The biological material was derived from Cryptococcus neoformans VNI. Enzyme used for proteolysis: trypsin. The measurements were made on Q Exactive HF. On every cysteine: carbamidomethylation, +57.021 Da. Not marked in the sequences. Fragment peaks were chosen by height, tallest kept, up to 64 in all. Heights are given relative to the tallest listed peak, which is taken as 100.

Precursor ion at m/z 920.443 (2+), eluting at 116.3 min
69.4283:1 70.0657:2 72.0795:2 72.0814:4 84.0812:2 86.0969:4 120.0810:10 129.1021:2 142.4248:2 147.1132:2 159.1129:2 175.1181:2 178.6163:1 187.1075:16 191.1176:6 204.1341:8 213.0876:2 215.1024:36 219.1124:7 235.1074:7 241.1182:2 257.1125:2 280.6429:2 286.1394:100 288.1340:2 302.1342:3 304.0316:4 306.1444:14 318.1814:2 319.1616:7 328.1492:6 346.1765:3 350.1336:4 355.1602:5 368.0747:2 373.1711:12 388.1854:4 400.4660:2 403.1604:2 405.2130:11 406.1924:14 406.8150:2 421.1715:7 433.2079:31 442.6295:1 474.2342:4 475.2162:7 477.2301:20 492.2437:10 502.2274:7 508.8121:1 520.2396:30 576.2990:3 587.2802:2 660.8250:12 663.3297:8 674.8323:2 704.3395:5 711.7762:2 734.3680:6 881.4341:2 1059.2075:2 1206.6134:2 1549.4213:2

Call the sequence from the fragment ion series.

Converting the precursor at m/z 920.443 (2+) to neutral mass gives 1838.871 Da.

We read the y series from the C-terminus, starting from water plus a proton (19.018):
y1 147.1132: +128.0954 = K
y2 204.1341: +57.0209 = G
y3 319.1616: +115.0275 = D
y4 406.1924: +87.0308 = S
y5 477.2301: +71.0377 = A
y6 576.2990: +99.0689 = V
y7 663.3297: +87.0307 = S
y8 734.3680: +71.0383 = A
y9 881.4341: +147.0661 = F
How far from the last y ion to MH+? 958.44 = a stretch that the mass alone does not identify

b series, read from the N-terminus, beginning at a proton (1.007):
b2 215.1024: +214.0951 = a gap that could be D + V
b3 286.1394: +71.0370 = A
b4 433.2079: +147.0685 = F
b5 520.2396: +87.0317 = S

Between the cleavages of b 520.2396 and y 881.4341, by the precursor mass: 439.21 = a stretch that the mass alone does not identify

Sequence with mass gaps: <gap 214.0951>AFS<gap 439.21>FASVASDGK.

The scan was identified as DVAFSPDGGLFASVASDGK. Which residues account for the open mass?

The gap of 214.0951 is DV, calculated 214.095.
The gap of 439.21 is PDGGL, calculated 439.207.
Whole peptide: calculated 1838.869 Da, measured 1838.871.

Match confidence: 0.99
Marked peaks: 70.07 is immonium P, 72.08 is immonium V, 84.08 is immonium K-NH3, 86.10 is immonium L/I, 120.08 is immonium F, 129.10 is y1-H2O, 147.11 is y1, 187.11 is a2, 191.12 is internal-AF-CO, 204.13 is y2, 213.09 is internal-PD, 215.10 is b2, 219.11 is internal-AF, 235.11 is internal-FS, 286.14 is b3, 288.13 is internal-AFS-H2O, 302.13 is y3-NH3, 306.14 is internal-AFS, 318.18 is internal-VAF, 319.16 is y3, 373.17 is internal-VASD, 388.19 is y4-H2O, 405.21 is a4, 406.19 is y4, 433.21 is b4, 477.23 is y5, 492.24 is a5, 502.23 is b5-H2O, 520.24 is b5, 576.30 is y6, 587.28 is internal-PDGGLF, 660.83 is y14++, 663.33 is y7, 704.34 is y15++, 734.37 is y8, 881.43 is y9